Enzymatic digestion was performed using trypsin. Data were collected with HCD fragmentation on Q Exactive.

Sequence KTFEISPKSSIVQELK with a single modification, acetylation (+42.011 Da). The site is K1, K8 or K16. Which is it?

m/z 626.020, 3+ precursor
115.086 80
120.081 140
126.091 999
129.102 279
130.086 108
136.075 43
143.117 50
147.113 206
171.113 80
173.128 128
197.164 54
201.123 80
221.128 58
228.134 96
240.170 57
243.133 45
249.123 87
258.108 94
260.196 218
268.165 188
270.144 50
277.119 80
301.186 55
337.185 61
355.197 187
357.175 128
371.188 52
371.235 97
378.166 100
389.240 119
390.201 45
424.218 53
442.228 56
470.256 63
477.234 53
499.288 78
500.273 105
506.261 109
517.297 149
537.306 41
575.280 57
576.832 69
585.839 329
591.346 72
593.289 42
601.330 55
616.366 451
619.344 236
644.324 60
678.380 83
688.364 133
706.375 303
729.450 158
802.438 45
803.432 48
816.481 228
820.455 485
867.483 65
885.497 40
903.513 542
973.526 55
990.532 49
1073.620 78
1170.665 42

K8 fits y10^2 at 585.839, b5 at 619.344 and b6 at 706.375; the alternative, K1, fails to. Supporting ion data: y5 at 616.366, y7 at 816.481 and y8 at 903.513. Fit: K8, not K16. The position is K8, as in KTFEISPK[+42.0106]SSIVQELK.

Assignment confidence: fairly high
Annotation: 147.113 y1, 260.196 y2, 389.240 y3, 517.297 y4, 616.366 y5, 729.450 y6, 816.481 y7, 903.513 y8, 1073.620 y9, 1170.665 y10, 585.839 y10^2, 506.261 b4, 619.344 b5, 706.375 b6, 803.432 b7, 973.526 b8, 129.102 y1-H2O, 130.086 y1-NH3, 499.288 y4-H2O, 500.273 y4-NH3, 885.497 y8-H2O, 576.832 y10-H2O^2, 601.330 b5-H2O, 688.364 b6-H2O, 591.346 a5, 678.380 a6, 173.128 internal IS-CO, 201.123 internal IS, 221.128 internal TF-CO, 228.134 internal VQ, 240.170 internal PK[+42.0106]-CO, 243.133 internal EI, 249.123 internal TF, 258.108 internal QE, 268.165 internal PK[+42.0106], 277.119 internal FE, 337.185 internal SPK[+42.0106]-H2O, 355.197 internal SPK[+42.0106], 357.175 internal VQE, 378.166 internal TFE, 390.201 internal FEI, 442.228 internal SPK[+42.0106]S, 477.234 internal FEIS, 120.081 immonium F, 126.091 immonium K(ac)-NH3, 143.117 immonium K(ac)